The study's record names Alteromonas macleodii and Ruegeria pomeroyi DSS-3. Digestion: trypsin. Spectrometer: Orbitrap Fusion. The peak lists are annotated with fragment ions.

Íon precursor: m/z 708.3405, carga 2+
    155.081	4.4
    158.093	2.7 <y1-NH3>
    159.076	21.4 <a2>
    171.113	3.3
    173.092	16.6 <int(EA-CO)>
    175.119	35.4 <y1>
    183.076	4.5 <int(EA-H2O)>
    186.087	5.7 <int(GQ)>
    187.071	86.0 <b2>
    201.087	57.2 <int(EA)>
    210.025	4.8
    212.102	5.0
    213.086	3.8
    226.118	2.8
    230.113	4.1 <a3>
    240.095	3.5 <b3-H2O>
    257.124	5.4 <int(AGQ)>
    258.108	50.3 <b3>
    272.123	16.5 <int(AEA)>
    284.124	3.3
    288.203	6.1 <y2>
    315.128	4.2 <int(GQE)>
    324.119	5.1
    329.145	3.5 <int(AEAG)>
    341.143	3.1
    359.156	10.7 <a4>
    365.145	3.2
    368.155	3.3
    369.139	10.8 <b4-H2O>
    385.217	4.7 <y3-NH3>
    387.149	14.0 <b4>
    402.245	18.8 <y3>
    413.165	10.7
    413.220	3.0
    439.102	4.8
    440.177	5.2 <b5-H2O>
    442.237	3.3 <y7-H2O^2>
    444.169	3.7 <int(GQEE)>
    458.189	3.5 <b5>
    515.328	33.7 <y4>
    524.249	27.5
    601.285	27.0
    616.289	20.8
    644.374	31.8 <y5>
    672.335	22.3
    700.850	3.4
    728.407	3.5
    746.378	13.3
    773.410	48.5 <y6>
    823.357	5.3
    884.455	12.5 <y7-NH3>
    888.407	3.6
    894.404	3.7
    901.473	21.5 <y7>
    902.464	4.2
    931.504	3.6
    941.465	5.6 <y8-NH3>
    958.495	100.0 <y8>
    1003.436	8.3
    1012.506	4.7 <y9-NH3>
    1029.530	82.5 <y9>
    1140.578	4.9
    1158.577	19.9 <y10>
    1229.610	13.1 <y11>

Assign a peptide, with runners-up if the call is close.
* GEAEAGQEELNIR	99%